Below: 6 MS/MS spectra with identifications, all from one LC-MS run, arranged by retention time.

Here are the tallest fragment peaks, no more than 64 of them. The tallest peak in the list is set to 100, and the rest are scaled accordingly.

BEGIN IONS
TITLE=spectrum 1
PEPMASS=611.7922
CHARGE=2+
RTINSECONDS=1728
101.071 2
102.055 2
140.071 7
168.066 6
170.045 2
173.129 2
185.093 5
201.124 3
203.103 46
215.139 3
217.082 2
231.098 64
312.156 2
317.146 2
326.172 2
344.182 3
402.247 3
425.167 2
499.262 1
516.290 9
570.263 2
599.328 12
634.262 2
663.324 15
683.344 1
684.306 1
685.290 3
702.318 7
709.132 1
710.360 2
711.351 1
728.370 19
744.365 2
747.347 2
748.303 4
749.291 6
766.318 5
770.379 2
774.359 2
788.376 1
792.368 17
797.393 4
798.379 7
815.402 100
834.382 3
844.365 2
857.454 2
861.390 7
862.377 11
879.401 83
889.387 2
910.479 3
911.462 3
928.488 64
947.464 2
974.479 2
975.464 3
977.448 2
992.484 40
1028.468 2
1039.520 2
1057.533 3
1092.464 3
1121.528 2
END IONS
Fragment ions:
- 102.055: imm E
- 173.129: int. IS-CO
- 201.124: int. IS
- 203.103: a2
- 217.082: int. SE
- 231.098: b2
- 326.172: b3-H2O
- 344.182: b3
- 402.247: y3
- 499.262: y4-NH3
- 516.290: y4
- 599.328: y5-CH4SO
- 663.324: y5
- 728.370: y6-CH4SO
- 774.359: y6-H2O
- 792.368: y6
- 815.402: y7-CH4SO
- 861.390: y7-H2O
- 862.377: y7-NH3
- 879.401: y7
- 928.488: y8-CH4SO
- 974.479: y8-H2O
- 975.464: y8-NH3
- 992.484: y8
- 1057.533: y9-CH4SO
- 1121.528: y9
Possible identities:
  TEISEM[+15.9949]NRNI (99%)
Modified residues: oxidation on M6
Cleavages seen: 7 of 9
Stretches of unproven order: R8-I10

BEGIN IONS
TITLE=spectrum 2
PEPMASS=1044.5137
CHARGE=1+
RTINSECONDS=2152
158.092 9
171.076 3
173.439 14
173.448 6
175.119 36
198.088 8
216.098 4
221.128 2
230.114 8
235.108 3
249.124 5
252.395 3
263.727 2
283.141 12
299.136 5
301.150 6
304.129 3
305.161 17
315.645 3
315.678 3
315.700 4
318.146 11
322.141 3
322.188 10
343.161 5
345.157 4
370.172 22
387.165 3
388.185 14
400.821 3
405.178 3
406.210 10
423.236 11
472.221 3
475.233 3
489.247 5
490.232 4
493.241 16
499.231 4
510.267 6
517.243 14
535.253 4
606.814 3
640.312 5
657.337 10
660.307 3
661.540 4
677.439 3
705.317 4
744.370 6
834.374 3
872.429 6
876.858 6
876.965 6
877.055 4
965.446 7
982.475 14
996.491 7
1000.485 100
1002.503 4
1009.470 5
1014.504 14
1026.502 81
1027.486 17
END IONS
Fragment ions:
- 175.119: y1
- 198.088: int. QS-H2O
- 216.098: int. QS
- 221.128: int. TF-CO
- 230.114: int. TQ
- 235.108: int. SF
- 249.124: int. TF
- 301.150: b3
- 304.129: int. SFS-H2O
- 322.141: int. SFS
- 322.188: y2
- 370.172: b4-H2O
- 388.185: b4
- 423.236: y3
- 493.241: y4-NH3
- 510.267: y4
- 517.243: b5-H2O
- 535.253: b5
- 640.312: y5-NH3
- 657.337: y5
- 705.317: b7-H2O
- 744.370: y6
- 872.429: y7
- 1026.502: parent-H2O
- 1027.486: parent-NH3
Possible identities:
  ATQSFSTFR (99%)
Modified residues: none
Cleavages seen: 7 of 8
Stretches of unproven order: A1-T2

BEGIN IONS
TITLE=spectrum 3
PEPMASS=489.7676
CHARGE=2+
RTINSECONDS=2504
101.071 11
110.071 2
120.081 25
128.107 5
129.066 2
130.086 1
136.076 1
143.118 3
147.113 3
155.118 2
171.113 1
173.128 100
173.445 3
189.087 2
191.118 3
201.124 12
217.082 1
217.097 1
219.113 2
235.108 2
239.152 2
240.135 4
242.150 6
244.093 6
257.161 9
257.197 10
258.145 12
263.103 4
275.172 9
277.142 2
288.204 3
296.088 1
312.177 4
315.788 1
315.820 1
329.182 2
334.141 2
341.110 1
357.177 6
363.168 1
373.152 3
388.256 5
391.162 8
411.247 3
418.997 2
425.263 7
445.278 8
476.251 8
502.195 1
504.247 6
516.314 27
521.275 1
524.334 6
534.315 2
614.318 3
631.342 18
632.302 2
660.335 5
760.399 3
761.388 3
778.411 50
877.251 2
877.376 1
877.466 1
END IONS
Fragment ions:
- 101.071: imm Q
- 120.081: imm F
- 129.066: int. AG
- 130.086: y1-NH3
- 143.118: int. GL-CO
- 147.113: y1
- 171.113: int. GL
- 173.128: a2
- 201.124: b2
- 235.108: int. FD-CO
- 242.150: int. LQ
- 244.093: int. DAG
- 257.161: y2-H2O
- 258.145: y2-NH3
- 263.103: int. FD
- 275.172: y2
- 334.141: int. FDA
- 357.177: int. DAGL
- 388.256: y3
- 391.162: int. FDAG
- 445.278: y4
- 516.314: y5
- 614.318: y6-NH3
- 631.342: y6
- 760.399: y7-H2O
- 761.388: y7-NH3
- 778.411: y7
Possible identities:
  TVFDAGLQK (99%)
Modified residues: none
Cleavages seen: 7 of 8
Stretches of unproven order: T1-V2

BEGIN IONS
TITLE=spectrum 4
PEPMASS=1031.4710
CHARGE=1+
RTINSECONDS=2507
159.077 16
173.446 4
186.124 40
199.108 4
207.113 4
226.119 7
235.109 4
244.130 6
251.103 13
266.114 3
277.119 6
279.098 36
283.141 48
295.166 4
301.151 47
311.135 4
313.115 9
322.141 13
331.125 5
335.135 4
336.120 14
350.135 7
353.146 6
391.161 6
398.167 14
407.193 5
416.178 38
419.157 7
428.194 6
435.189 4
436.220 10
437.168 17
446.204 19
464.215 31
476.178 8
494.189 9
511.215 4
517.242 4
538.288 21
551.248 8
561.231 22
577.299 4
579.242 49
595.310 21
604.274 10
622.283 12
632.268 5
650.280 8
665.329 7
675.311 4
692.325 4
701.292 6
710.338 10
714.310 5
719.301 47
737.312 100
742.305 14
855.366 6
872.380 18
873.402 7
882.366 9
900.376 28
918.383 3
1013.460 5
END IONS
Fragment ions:
- 159.077: b2
- 295.166: y2
- 301.151: int. DGK
- 322.141: b3
- 336.120: int. YDG
- 350.135: int. AYD
- 407.193: int. KDY
- 416.178: int. DGKD
- 419.157: b4-H2O
- 437.168: b4
- 464.215: int. YDGK
- 476.178: b5-H2O
- 494.189: b5
- 538.288: y4
- 577.299: y5-H2O
- 595.310: y5
- 604.274: b6-H2O
- 622.283: b6
- 692.325: y6-H2O
- 710.338: y6
- 719.301: b7-H2O
- 737.312: b7
- 872.380: a8
- 873.402: y7
- 882.366: b8-H2O
- 900.376: b8
- 1013.460: parent-H2O
Possible identities:
  SAYDGKDYI (99%)
Modified residues: none
Cleavages seen: 7 of 8
Stretches of unproven order: S1-A2

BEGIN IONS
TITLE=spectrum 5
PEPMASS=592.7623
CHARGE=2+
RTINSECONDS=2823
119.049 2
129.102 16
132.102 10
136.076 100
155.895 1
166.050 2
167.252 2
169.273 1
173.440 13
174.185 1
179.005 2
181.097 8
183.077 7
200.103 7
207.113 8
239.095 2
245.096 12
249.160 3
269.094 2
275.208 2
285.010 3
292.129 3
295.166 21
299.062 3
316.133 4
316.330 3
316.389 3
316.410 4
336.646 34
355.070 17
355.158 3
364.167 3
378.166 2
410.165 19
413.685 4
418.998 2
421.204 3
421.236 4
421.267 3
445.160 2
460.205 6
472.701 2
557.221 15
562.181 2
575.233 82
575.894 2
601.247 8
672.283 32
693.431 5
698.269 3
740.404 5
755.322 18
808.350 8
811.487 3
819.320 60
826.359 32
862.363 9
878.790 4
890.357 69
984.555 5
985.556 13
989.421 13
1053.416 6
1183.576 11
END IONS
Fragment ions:
- 132.102: y1
- 136.076: imm Y
- 245.096: int. PM[+15.9949]
- 295.166: y2
- 316.133: int. PM[+15.9949]A
- 336.646: b6++
- 410.165: b7++
- 460.205: b4
- 557.221: b5-H2O
- 575.233: b5
- 672.283: b6
- 755.322: b7-CH4SO
- 819.320: b7
- 826.359: b8-CH4SO
- 862.363: a8
- 890.357: b8
- 989.421: b9-CH4SO
- 1053.416: b9
Possible identities:
  KESDDPM[+15.9949]AYI (99%)
Modified residues: oxidation on M7
Cleavages seen: 6 of 9
Stretches of unproven order: K1-D4

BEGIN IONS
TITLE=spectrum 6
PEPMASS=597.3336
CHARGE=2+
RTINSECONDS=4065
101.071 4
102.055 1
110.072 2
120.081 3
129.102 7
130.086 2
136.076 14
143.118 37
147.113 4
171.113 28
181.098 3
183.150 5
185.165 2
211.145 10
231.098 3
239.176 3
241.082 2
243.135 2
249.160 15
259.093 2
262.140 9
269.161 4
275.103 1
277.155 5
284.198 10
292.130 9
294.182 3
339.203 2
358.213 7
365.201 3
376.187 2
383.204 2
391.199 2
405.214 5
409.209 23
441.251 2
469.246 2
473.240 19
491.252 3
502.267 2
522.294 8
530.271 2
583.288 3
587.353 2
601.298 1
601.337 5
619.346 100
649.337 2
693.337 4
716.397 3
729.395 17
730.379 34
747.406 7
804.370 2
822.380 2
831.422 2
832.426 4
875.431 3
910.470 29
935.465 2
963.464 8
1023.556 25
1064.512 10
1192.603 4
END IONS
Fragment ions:
- 101.071: imm Q
- 120.081: imm F
- 129.102: y1-H2O
- 130.086: y1-NH3
- 136.076: imm Y
- 143.118: a2
- 147.113: y1
- 171.113: b2
- 183.150: int. PL-CO
- 211.145: int. PL
- 249.160: int. LY-CO
- 262.140: y2
- 277.155: int. LY
- 284.198: b3
- 292.130: int. YQ
- 339.203: int. QPL
- 358.213: int. PLF
- 365.201: y6-H2O++
- 376.187: int. LFD
- 391.199: y3-H2O
- 405.214: int. LYQ
- 409.209: y3
- 473.240: int. PLFD
- 502.267: int. LYQP
- 522.294: y4
- 601.337: y5-H2O
- 619.346: y5
- 729.395: y6-H2O
- 730.379: y6-NH3
- 747.406: y6
- 910.470: y7
- 1023.556: y8
Possible identities:
  AVLYQPLFDK (99%)
Modified residues: none
Cleavages seen: 8 of 9
Stretches of unproven order: A1-V2

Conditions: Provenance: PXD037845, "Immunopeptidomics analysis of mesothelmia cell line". Taxonomy: Homo sapiens. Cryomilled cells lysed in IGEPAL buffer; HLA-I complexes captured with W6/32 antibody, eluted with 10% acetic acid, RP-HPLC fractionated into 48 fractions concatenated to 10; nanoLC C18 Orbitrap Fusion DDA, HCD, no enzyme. The peptides were not produced by a protease digestion step. Instrument | Orbitrap Fusion.